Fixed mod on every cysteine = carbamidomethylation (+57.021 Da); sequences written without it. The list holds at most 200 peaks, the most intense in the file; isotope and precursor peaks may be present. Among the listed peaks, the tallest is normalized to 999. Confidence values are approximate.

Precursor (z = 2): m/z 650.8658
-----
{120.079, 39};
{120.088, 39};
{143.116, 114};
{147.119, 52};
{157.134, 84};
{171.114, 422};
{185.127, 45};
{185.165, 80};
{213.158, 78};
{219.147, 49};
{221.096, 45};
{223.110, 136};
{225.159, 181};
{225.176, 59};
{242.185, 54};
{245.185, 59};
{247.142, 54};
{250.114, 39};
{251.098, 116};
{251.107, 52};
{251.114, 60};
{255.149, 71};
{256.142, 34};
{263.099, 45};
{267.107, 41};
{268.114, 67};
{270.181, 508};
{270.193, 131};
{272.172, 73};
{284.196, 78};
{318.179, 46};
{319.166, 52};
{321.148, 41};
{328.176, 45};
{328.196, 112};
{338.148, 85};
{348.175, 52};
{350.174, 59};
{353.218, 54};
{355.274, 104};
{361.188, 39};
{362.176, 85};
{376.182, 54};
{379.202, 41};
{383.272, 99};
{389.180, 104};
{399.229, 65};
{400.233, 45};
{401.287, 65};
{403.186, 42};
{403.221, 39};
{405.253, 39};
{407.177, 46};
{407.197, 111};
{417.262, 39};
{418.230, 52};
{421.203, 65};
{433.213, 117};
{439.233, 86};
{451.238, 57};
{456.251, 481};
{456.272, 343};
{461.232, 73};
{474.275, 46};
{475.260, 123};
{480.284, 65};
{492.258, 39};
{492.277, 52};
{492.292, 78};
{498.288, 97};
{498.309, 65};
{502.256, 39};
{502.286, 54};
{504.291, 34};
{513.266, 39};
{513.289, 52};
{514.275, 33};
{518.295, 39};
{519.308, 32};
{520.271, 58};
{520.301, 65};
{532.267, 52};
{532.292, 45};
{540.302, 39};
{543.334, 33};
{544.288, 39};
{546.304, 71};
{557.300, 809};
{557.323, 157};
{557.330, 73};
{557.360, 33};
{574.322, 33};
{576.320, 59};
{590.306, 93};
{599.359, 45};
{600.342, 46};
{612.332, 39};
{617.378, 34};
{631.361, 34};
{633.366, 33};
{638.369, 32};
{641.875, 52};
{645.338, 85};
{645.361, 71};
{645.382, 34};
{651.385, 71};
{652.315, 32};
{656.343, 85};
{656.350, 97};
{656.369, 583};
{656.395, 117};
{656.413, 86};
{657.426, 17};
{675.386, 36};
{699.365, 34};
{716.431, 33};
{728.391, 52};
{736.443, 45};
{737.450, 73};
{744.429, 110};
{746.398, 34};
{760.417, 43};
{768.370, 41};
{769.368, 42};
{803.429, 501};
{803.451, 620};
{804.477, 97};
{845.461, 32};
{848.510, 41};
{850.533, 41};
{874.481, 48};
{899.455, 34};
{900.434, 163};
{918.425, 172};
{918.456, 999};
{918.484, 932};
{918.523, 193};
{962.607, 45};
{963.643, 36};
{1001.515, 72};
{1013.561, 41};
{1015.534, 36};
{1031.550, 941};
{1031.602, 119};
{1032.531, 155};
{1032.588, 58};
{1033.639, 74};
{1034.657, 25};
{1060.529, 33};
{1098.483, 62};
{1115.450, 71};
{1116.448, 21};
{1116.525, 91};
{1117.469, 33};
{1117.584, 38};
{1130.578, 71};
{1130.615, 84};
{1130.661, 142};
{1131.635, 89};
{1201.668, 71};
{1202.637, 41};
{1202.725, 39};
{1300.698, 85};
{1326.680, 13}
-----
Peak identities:
mz,ion
272.172,y2 +PR
456.251,y4 +PS
557.300,y5 +T
656.369,y6 +V
803.451,y7 +F
918.456,y8 +D
1031.550,y9 +L
1130.615,y10 +V
1201.668,y11 +A
171.114,b2 +VA
270.181,b3 +V
383.272,b4 +L
498.288,b5 +D
645.361,b6 +F
744.429,b7 +V
845.461,b8 +T
255.149,y2-NH3
439.233,y4-NH3
638.369,y6-H2O
480.284,b5-H2O
143.116,a2
242.185,a3
716.431,a7
185.165,internal-VL-CO
213.158,internal-VL
219.147,internal-FV-CO
247.142,internal-FV
284.196,internal-AVL
120.079,imm(F)
Possible sequences:
1. VAVLDFVTPSPR (99%)
Monoisotopic mass: 1299.7187 Da | Precursor error: -1.3 ppm | Explained intensity: 40% | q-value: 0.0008 | Measured neutral mass: 1299.717 Da | Order taken from the database: P9-S10, P11-R12

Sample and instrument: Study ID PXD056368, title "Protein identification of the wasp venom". Descriptive proteome analysis of the venom of the wasp Vespa mandarinia, alongside peptidome and metabolome analyses, to catalogue venom proteins, toxic peptides and bioactive metabolites. This dataset has a single proteomics run and no comparison groups. Sample conditions: organism: Vespa mandarinia; material: venom sac (female wasp); extract: acetone-precipitated protein, SDS-PAGE in-gel tryptic digest. Cleavage enzyme: trypsin. Acquisition was done on TripleTOF 5600+.